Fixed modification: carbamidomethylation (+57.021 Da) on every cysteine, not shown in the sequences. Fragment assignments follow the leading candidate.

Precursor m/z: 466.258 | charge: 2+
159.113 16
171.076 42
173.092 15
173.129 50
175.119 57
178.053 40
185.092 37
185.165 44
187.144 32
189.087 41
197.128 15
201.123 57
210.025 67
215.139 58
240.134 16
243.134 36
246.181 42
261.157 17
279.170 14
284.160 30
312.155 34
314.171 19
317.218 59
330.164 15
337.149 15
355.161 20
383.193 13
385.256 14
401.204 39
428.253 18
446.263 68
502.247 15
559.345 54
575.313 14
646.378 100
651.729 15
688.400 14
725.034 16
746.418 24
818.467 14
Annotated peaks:
m/z 246.181: y2 +VK
m/z 317.218: y3 +A
m/z 446.263: y4 +E
m/z 559.345: y5 +L
m/z 646.378: y6 +S
m/z 818.467: y8 +AT
m/z 185.092: b2 +(ac)-AA
m/z 428.253: y4-H2O
m/z 355.161: b4-H2O
m/z 312.155: internal SLE-H2O
m/z 314.171: internal LEA
m/z 330.164: internal SLE
m/z 401.204: internal SLEA
ID: (ac)-AATSLEAVK
Chance of being right: 99%
Next best: n/a
Mods: acetylation on the N-terminus; Molecular formula: C40H70N10O15; Theoretical neutral mass: 930.5022 Da; Matched intensity: 40%; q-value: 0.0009; Neutral mass: 930.501 Da

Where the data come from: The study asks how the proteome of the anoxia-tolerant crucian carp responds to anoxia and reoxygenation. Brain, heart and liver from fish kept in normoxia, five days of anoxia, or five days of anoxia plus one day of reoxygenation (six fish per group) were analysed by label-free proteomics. Conditions of this sample: organism: Carassius carassius. The enzyme used for digestion was trypsin. Acquired on Q Exactive.